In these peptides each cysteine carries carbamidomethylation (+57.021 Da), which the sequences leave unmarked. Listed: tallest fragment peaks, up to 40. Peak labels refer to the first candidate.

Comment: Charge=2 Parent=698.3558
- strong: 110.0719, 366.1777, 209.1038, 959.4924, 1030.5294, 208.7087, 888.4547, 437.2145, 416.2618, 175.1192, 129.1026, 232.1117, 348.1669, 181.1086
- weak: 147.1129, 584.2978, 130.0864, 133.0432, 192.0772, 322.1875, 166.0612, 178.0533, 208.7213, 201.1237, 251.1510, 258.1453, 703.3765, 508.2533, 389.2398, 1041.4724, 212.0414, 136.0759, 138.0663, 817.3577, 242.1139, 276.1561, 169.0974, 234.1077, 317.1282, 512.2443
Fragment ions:
| m/z | ion |
|---|---|
| 110.07 | H immonium |
| 175.12 | y1 |
| 181.11 | int HA-28 |
| 201.12 | a2 |
| 209.10 | int HA |
| 251.15 | int LH |
| 322.19 | int LHA |
| 348.17 | b3-18 |
| 366.18 | b3 |
| 416.26 | y3 |
| 437.21 | b4 |
| 508.25 | b5 |
| 584.30 | y11^2 |
| 703.38 | y6 |
| 888.45 | y8 |
| 959.49 | y9 |
| 1030.53 | y10 |
Candidate: DLHAAGQTADQIR
Reliability: confident
PTMs: none; Elemental formula: C57H94N20O21; Calculated monoisotopic mass: 1394.6902 Da; Precursor mass error: +4.9 ppm; Bonds covered: 7 of 12; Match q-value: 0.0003; Neutral mass: 1394.697 Da; Order not fixed by the main ion series: D1-L2, G6-Q7, T8-D10, Q11-I12

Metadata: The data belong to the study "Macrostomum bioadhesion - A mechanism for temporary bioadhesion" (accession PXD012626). In terms of species, the sample is from Macrostomum lignano. Sample conditions: strain: DV1; material: tail tissue; extract: deglycosylated. Protease: trypsin. The measurements used Q Exactive as the mass spectrometer and HCD for fragmentation.